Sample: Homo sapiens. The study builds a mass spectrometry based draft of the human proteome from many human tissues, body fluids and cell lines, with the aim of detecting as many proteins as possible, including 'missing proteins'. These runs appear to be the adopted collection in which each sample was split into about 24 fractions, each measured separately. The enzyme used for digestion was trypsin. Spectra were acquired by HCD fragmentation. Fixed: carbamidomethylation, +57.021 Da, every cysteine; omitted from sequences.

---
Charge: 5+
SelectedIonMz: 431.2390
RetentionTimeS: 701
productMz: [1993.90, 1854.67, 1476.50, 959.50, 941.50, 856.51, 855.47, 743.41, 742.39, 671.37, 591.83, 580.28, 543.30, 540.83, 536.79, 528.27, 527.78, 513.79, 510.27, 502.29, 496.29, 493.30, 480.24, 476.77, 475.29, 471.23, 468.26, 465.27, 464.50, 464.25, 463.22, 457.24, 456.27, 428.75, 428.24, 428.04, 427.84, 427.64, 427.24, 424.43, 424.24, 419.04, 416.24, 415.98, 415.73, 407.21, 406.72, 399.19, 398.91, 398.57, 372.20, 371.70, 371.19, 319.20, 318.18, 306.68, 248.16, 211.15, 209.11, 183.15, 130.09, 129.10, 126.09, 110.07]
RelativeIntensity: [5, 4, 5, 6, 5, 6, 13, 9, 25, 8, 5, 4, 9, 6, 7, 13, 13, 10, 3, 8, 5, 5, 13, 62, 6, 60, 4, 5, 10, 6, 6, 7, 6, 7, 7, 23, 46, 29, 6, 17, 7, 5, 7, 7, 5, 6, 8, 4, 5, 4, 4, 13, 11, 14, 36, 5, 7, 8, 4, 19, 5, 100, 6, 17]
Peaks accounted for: 129.10 = y1-H2O; 476.77 = y9²⁺; 471.23 = b8-H2O²⁺; 427.84 = p-NH3⁵⁺; 318.18 = y9³⁺; 427.64 = p-H2O⁵⁺; 742.39 = y7; 428.04 = p-NH3⁵⁺ isotope; 183.15 = int(PL-CO); 110.07 = imm H; 319.20 = y3; 528.27 = b9-NH3²⁺; 527.78 = b9-H2O²⁺; 371.70 = y7²⁺; 480.24 = b8²⁺; 855.47 = y8; 371.19 = b6-H2O²⁺; 406.72 = b7-H2O²⁺; 211.15 = int(PL); 248.16 = y2; 428.75 = y8²⁺ isotope; 428.24 = y8²⁺; 475.29 = b4-H2O; 130.09 = y1-NH3; 591.83 = b10-H2O²⁺; 306.68 = b5-H2O²⁺; 209.11 = int(HA); 468.26 = y9-NH3²⁺; 398.57 = y11³⁺
Ranked matches: {"(ac)-KKGHHEAEIKPLAQSHATK": "strong"}
Modified residues: acetylation on the N-terminus
Calculated mass: 2151.1549 Da
Mass error: +1.7 ppm
Explained intensity: 72%
Protein match: Myoglobin (MB, P02144)
Species: Homo sapiens
Residues the ladder does not order: K1-E8, I9-K10, A13-H16, T18-K19